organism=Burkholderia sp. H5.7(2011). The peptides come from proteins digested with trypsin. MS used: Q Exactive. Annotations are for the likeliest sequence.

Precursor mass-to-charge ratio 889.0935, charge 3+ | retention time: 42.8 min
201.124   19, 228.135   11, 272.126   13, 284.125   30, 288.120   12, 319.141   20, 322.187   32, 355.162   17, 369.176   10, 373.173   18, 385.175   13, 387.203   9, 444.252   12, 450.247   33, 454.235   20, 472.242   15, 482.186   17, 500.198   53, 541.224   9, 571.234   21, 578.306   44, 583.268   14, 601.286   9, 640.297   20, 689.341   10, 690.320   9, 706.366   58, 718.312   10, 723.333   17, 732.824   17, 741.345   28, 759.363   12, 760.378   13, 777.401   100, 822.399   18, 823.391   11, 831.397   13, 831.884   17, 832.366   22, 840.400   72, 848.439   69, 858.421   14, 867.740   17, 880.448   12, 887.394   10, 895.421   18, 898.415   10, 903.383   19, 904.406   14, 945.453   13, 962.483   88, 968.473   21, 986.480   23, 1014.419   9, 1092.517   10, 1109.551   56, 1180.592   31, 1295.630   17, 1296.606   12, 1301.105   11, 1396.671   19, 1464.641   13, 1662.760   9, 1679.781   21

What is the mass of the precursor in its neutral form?
Applying (m/z − 1.00728) × 3 yields 2664.259 Da.

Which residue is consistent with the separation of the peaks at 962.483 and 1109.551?
That is a gap of 147.068, so it matches phenylalanine (F) (residue mass 147.068).

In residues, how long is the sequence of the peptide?
It contains 25 residues.

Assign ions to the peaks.
201.124 [b2], 228.135 [internal VQ], 272.126 [internal VDG], 284.125 [internal PGE], 288.120 [internal EGT], 322.187 [y2], 355.162 [b4-H2O], 373.173 [b4], 385.175 [internal PGET], 450.247 [y3], 454.235 [b5-H2O], 472.242 [b5], 500.198 [internal PGETD], 571.234 [internal PGETDA], 578.306 [y4], 583.268 [b6-H2O], 601.286 [b6], 640.297 [b7-H2O], 689.341 [y5-NH3], 690.320 [y12-NH3++], 706.366 [y5], 741.345 [b8-H2O], 760.378 [y6-NH3], 777.401 [y6], 831.884 [y15-NH3++], 840.400 [y15++], 848.439 [y7], 858.421 [b9], 895.421 [y16-H2O++], 945.453 [y8-NH3], 962.483 [y8], 968.473 [b10-H2O], 986.480 [b10], 1092.517 [y9-NH3], 1109.551 [y9], 1180.592 [y10], 1396.671 [y12], 1662.760 [y15-NH3], 1679.781 [y15]

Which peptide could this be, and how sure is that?
1. TVDGVEGTVQPGETDAFNAAQQQFR, 0.99

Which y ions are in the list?
y2, y3, y4, y5, y6, y7, y8, y9, y10, y12 and y15.

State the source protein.
Cell division coordinator CpoB (cpoB, A0ABD4E4B5, Burkholderia ubonensis), residues 116 to 140; it is shared, with other genes numbering 1.